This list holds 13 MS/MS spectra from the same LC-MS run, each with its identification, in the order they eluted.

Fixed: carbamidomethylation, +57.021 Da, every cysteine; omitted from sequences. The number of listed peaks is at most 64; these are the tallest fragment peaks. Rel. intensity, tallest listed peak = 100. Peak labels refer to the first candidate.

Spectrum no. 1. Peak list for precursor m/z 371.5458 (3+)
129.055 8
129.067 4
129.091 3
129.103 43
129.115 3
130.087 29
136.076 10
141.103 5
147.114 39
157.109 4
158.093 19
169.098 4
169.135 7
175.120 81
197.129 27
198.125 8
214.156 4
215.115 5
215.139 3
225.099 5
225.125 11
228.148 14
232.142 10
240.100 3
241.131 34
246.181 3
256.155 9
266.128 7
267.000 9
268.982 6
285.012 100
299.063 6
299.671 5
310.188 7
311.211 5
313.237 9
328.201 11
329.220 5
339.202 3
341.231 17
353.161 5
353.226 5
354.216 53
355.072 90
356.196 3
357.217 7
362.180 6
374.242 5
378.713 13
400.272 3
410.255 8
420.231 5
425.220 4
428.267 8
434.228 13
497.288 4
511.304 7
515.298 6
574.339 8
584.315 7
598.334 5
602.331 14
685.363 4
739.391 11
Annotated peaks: y1-H2O = 129.10 | a1 = 129.12 | y1-NH3 = 130.09 | y1 = 147.11 | b2 = 228.15 | y2 = 246.18 | y4++ = 256.16 | y5++ = 299.67 | a3 = 313.24 | b3 = 341.23 | SHQ internal = 353.16 | y3-NH3 = 357.22 | y3 = 374.24 | a4 = 400.27 | b4-H2O = 410.26 | b8-H2O++ = 425.22 | b4 = 428.27 | b8++ = 434.23 | b5-H2O = 497.29 | y4 = 511.30 | b5 = 515.30 | a6 = 574.34 | b6-H2O = 584.32 | y5 = 598.33 | b6 = 602.33 | y6 = 685.36 | b7 = 739.39
Candidates:
1. RALSSSHQVK 99%
Intensity explained: 33%
Bonds covered: 8 of 9
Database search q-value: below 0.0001

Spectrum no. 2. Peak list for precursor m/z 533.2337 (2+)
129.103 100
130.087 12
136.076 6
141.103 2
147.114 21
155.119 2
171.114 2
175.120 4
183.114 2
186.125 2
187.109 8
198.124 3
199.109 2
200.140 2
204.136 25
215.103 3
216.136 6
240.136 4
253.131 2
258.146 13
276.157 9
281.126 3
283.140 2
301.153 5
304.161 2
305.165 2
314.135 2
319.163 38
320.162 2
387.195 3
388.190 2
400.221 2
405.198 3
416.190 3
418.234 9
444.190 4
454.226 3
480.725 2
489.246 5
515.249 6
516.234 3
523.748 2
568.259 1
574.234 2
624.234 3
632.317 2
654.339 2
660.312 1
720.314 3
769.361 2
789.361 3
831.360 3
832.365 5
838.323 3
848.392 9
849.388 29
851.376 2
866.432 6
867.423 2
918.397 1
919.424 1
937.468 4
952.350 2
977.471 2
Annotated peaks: y1-H2O = 129.10 | y1-NH3 = 130.09 | y1 = 147.11 | a2 = 200.14 | y5 = 624.23 | y7 = 838.32 | y8 = 952.35
Candidates:
1. LNDVDCSDK 90%
Intensity explained: 34%
Bonds covered: 4 of 8
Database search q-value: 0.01

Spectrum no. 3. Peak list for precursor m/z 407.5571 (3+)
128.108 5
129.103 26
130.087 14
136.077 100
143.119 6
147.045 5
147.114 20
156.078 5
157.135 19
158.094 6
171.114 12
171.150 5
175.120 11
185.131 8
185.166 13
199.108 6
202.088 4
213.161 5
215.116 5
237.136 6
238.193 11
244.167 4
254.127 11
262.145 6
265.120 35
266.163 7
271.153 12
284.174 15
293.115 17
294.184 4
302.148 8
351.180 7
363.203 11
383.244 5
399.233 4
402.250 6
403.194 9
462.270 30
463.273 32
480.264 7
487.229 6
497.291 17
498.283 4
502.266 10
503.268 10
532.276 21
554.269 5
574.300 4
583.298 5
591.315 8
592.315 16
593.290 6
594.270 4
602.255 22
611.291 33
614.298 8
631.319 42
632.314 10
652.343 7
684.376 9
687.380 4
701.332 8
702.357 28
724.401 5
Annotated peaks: y1-H2O = 129.10 | y1-NH3 = 130.09 | y1 = 147.11 | b2-NH3 = 254.13 | y2-H2O = 266.16 | b2 = 271.15 | y2 = 284.17 | b3-NH3 = 351.18 | y3 = 383.24 | y4-NH3 = 480.26 | y4 = 497.29 | b5 = 554.27 | a6 = 583.30 | b6-H2O = 593.29 | b6-NH3 = 594.27 | b6 = 611.29 | y7 = 724.40
Candidates:
1. NRPEGGLNVHK 99%
Intensity explained: 24%
Bonds covered: 8 of 10
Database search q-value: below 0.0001
Probable second peptide in the scan: LAGGDVQR (2+), giving y1 = 175.12 | b2 = 185.13 | y3 = 402.25 | y5 = 574.30 | y6 = 631.32 | y7 = 702.36

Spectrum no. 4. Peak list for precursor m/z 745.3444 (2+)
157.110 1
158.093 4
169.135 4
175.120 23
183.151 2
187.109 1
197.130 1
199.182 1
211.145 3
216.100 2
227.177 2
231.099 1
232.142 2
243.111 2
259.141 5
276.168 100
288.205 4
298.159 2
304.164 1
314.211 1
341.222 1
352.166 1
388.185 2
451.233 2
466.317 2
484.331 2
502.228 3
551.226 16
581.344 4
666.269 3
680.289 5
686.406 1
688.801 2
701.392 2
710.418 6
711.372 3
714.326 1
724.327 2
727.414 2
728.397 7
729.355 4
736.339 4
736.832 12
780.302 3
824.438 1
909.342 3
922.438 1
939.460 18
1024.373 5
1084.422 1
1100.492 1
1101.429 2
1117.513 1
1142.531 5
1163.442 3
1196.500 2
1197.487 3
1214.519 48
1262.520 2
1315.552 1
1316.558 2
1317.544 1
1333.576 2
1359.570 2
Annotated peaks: y1-H2O = 157.11 | y1-NH3 = 158.09 | PV-CO internal = 169.14 | y1 = 175.12 | a2 = 183.15 | PV internal = 197.13 | b2 = 211.15 | y2-NH3 = 259.14 | y2 = 276.17 | b4 = 466.32 | y4 = 551.23 | b5 = 581.34 | y11-NH3++ = 680.29 | y11++ = 688.80 | precursor-H2O++ = 736.34 | precursor-NH3++ = 736.83 | y6 = 780.30 | b7 = 824.44 | y7 = 909.34 | b8-NH3 = 922.44 | b8 = 939.46 | y8 = 1024.37 | y9-NH3 = 1163.44 | b10-H2O = 1196.50 | b10-NH3 = 1197.49 | b10 = 1214.52 | y10-NH3 = 1262.52 | y11-NH3 = 1359.57
Candidates:
1. IPVRDENDCDTR 99%
Intensity explained: 78%
Bonds covered: 9 of 11
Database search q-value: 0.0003

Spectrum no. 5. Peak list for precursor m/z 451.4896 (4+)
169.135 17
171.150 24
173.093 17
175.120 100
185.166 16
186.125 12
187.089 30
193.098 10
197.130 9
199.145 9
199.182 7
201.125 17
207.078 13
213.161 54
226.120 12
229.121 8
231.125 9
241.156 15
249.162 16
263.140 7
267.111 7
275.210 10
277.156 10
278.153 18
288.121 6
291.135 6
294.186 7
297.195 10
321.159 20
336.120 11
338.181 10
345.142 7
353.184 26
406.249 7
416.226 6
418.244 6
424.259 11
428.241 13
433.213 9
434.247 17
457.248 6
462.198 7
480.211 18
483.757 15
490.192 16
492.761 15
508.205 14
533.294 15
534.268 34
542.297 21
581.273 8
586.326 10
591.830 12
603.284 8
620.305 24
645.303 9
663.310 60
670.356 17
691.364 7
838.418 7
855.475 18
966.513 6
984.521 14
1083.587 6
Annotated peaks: b2 = 173.09 | y2 = 275.21 | b3 = 288.12 | DGY internal = 336.12 | b4 = 345.14 | y7++ = 428.24 | a5 = 480.21 | y8-H2O++ = 483.76 | b5-H2O = 490.19 | y8++ = 492.76 | b5 = 508.21 | y4 = 533.29 | y9++ = 542.30 | y10++ = 591.83 | b6-H2O = 603.28 | y5 = 670.36 | y7 = 855.48 | y8-H2O = 966.51 | y8 = 984.52 | y9 = 1083.59
Candidates:
1. TADGYIVVEGKHEEKK 99%
Intensity explained: 26%
Bonds covered: 11 of 15
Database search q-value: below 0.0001

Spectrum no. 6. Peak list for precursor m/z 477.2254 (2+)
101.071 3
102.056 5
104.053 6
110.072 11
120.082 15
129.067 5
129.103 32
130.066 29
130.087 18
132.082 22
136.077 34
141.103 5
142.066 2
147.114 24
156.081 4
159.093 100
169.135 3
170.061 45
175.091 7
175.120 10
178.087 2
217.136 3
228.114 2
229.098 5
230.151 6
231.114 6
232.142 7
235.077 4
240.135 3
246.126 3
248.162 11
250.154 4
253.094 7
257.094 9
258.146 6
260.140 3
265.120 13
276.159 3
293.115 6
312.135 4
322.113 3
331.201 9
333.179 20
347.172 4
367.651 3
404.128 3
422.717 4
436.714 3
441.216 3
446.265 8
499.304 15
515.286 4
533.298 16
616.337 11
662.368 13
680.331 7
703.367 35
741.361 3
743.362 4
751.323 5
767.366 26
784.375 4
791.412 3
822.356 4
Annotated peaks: imm. E = 102.06 | imm. M = 104.05 | y1-H2O = 129.10 | y1-NH3 = 130.09 | y1 = 147.11 | imm. W = 159.09 | a2 = 246.13 | y2-H2O = 258.15 | y2 = 276.16 | y3 = 333.18 | y4 = 446.27 | y5-H2O = 515.29 | y5 = 533.30 | y6-CH4SO = 616.34 | y6 = 680.33 | y7-CH4SO = 703.37 | y7 = 767.37
Candidates:
1. WSM[Oxidation]SLGEK 99%
Intensity explained: 47%
Bonds covered: 7 of 7
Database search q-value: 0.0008

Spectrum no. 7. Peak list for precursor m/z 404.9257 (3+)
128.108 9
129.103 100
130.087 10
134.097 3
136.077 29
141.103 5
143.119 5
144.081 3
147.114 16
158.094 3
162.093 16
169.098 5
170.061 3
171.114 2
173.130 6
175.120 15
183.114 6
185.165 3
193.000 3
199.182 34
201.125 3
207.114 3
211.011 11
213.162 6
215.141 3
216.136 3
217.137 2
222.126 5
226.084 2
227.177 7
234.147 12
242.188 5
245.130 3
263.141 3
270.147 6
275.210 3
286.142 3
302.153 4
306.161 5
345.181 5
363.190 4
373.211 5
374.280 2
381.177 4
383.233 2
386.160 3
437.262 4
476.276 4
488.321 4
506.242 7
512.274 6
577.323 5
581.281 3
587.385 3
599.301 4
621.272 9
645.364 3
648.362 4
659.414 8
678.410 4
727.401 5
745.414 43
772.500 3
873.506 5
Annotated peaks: y1-H2O = 129.10 | y1-NH3 = 130.09 | y1 = 147.11 | a2 = 199.18 | y2-H2O = 216.14 | b2 = 227.18 | y2 = 234.15 | PAT internal = 270.15 | y3-H2O = 345.18 | y3 = 363.19 | y7++ = 373.21 | PATL internal = 383.23 | y8++ = 437.26 | y4 = 476.28 | PATLE internal = 512.27 | y5 = 577.32 | y6 = 648.36 | y7-H2O = 727.40 | y7 = 745.41 | y8 = 873.51
Candidates:
1. LIIKPATLESK 99%
Intensity explained: 55%
Bonds covered: 9 of 10
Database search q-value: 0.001

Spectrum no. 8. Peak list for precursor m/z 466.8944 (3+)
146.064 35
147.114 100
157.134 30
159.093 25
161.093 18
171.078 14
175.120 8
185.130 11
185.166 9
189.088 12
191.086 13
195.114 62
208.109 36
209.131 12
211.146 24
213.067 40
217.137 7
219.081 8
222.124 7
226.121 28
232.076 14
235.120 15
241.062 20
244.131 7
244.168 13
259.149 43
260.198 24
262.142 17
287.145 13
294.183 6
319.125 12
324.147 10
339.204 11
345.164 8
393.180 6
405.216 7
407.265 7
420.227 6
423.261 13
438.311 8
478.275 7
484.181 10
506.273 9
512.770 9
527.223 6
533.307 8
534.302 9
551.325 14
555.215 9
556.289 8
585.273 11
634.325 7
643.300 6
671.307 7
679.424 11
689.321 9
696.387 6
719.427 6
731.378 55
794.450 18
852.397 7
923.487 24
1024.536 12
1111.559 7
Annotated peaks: y1 = 147.11 | a2 = 157.13 | imm. W = 159.09 | b2 = 185.13 | y2-H2O = 244.13 | y2 = 262.14 | PQL internal = 339.20 | b3 = 345.16 | y3 = 393.18 | CWH internal = 484.18 | y4 = 506.27 | ACWH internal = 555.22 | PQLMD internal = 585.27 | y5 = 634.33 | y10++ = 643.30 | y6 = 731.38
Candidates:
1. LACWHPQLMDK 99%
Intensity explained: 31%
Bonds covered: 9 of 10
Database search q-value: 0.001

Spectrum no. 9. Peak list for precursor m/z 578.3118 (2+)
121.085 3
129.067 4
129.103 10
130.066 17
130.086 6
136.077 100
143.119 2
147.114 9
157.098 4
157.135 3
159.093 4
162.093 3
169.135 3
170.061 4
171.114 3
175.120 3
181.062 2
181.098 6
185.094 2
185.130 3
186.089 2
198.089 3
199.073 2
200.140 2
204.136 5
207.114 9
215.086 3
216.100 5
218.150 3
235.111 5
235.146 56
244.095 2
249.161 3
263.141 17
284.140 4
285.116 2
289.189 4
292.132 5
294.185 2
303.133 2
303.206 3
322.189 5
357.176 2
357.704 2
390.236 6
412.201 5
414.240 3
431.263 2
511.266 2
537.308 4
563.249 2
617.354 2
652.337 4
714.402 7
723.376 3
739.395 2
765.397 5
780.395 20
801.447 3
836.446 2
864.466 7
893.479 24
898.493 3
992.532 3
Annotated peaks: GA internal = 129.07 | y1-H2O = 129.10 | y1-NH3 = 130.09 | imm. Y = 136.08 | LG-CO internal = 143.12 | y1 = 147.11 | LG internal = 171.11 | y2-H2O = 200.14 | y2 = 218.15 | a2 = 235.15 | GAD internal = 244.10 | b2 = 263.14 | y3 = 289.19 | LGAD internal = 357.18 | y4 = 390.24 | y5 = 537.31 | y6 = 652.34 | y7 = 723.38 | y8 = 780.40 | y9 = 893.48
Candidates:
1. YVLGADFTAAK 99%
Intensity explained: 63%
Bonds covered: 9 of 10
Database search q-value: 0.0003

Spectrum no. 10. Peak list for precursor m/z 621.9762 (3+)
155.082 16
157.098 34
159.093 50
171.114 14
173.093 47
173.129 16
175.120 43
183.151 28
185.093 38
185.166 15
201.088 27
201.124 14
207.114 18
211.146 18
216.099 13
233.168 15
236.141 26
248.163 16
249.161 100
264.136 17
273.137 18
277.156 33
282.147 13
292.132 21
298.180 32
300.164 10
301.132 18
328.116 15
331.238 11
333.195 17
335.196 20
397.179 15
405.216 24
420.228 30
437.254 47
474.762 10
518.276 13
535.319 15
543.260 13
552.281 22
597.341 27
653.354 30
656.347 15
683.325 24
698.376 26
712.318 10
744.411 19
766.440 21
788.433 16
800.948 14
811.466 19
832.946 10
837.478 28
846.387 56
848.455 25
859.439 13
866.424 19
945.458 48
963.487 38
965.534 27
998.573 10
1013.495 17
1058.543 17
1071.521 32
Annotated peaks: y1 = 175.12 | a2 = 273.14 | b2 = 301.13 | b4 = 543.26 | y5 = 597.34 | b5 = 656.35 | y6 = 744.41 | y7 = 859.44 | y9 = 1071.52
Candidates:
1. HYIELHPDDFPVPER 90%
Intensity explained: 13%
Bonds covered: 8 of 14
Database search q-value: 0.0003

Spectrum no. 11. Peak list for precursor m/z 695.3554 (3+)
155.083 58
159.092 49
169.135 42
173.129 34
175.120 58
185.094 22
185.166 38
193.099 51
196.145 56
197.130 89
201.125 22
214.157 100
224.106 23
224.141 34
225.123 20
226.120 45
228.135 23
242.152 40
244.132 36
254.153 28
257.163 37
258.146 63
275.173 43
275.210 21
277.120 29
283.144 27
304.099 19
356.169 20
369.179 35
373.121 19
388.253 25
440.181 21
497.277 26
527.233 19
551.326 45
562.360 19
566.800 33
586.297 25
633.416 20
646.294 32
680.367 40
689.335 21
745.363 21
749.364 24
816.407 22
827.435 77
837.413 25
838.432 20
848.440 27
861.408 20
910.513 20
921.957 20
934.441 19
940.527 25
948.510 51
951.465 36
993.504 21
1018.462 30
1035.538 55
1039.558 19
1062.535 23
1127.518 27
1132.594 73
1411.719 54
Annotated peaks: a2 = 214.16 | b2-H2O = 224.14 | b2-NH3 = 225.12 | b2 = 242.15 | y2-H2O = 257.16 | y2-NH3 = 258.15 | y2 = 275.17 | MGD internal = 304.10 | b3-NH3 = 356.17 | b5-H2O = 527.23 | y4 = 551.33 | y5 = 680.37 | y6 = 827.44 | y16++ = 921.96 | y7 = 940.53 | b11-NH3 = 1127.52 | y12 = 1411.72
Candidates:
1. QLMGDKPGTSEIFEYIQK 90%
Intensity explained: 31%
Bonds covered: 7 of 17
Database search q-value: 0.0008

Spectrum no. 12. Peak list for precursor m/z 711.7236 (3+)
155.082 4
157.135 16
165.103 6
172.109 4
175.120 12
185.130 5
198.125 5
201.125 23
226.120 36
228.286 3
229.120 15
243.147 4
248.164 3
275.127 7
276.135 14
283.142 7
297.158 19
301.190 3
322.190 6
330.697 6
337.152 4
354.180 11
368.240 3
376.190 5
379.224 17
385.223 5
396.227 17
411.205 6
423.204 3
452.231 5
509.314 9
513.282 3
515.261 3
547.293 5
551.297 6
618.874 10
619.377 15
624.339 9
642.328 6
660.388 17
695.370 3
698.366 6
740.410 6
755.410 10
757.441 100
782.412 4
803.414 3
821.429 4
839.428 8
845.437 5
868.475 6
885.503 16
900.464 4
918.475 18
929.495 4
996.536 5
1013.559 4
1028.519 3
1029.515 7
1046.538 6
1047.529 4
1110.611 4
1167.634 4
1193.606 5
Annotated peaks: a2 = 157.14 | y1 = 175.12 | b2 = 185.13 | GPQ internal = 283.14 | PQA internal = 297.16 | y2 = 322.19 | y5++ = 330.70 | PQQ internal = 354.18 | y6++ = 379.22 | PQAV internal = 396.23 | PQAVI internal = 509.31 | y9-NH3++ = 547.29 | PQAVID internal = 624.34 | y5 = 660.39 | y6-NH3 = 740.41 | y6 = 757.44 | y7-NH3 = 868.48 | y7 = 885.50 | y8-NH3 = 996.54 | y8 = 1013.56 | y9 = 1110.61 | y10 = 1167.63
Candidates:
1. AIPQAVIDASGPQQPPQLFR 90%
Intensity explained: 50%
Bonds covered: 9 of 19
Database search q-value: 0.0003

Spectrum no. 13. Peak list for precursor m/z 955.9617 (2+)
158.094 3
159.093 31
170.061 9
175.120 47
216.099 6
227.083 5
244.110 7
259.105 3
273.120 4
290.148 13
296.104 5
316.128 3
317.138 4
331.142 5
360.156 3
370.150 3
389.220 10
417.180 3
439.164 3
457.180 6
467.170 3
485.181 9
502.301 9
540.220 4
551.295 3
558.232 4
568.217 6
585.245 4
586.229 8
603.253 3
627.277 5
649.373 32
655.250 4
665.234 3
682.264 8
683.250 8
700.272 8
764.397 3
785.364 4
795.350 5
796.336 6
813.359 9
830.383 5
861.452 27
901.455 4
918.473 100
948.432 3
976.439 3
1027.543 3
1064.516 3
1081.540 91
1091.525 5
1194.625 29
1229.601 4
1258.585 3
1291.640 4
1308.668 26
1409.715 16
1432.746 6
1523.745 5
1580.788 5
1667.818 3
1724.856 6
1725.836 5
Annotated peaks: y1-NH3 = 158.09 | imm. W = 159.09 | y1 = 175.12 | NT internal = 216.10 | b2 = 244.11 | SGN internal = 259.11 | y2-NH3 = 273.12 | y2 = 290.15 | GSGN internal = 316.13 | b3 = 331.14 | PDF internal = 360.16 | b4-H2O = 370.15 | y3 = 389.22 | GPDF internal = 417.18 | b5-NH3 = 485.18 | y4 = 502.30 | b6-H2O = 585.25 | b6-NH3 = 586.23 | b6 = 603.25 | y5 = 649.37 | b7-NH3 = 700.27 | y6 = 764.40 | b8-NH3 = 813.36 | b8 = 830.38 | y7 = 861.45 | y8-NH3 = 901.46 | y8 = 918.47 | y9-NH3 = 1064.52 | y9 = 1081.54 | y10 = 1194.63 | y11-NH3 = 1291.64 | y11 = 1308.67 | y12 = 1409.72 | y13 = 1523.75 | y14 = 1580.79 | y15 = 1667.82
Candidates:
1. WGSGNTNLYGPDFLVDR 99%
Intensity explained: 81%
Bonds covered: 15 of 16
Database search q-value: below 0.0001

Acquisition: The sample was sourced from Bombyx mori. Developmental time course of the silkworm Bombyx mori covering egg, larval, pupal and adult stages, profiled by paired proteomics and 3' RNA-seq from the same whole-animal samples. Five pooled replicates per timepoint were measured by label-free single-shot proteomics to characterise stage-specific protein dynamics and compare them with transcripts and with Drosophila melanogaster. Experimental condition: material: whole animal; time: egg, freshly laid (white); stage: egg. Peptides were generated by digestion with trypsin. Tandem mass spectra were obtained on Orbitrap Exploris 480 by means of HCD fragmentation.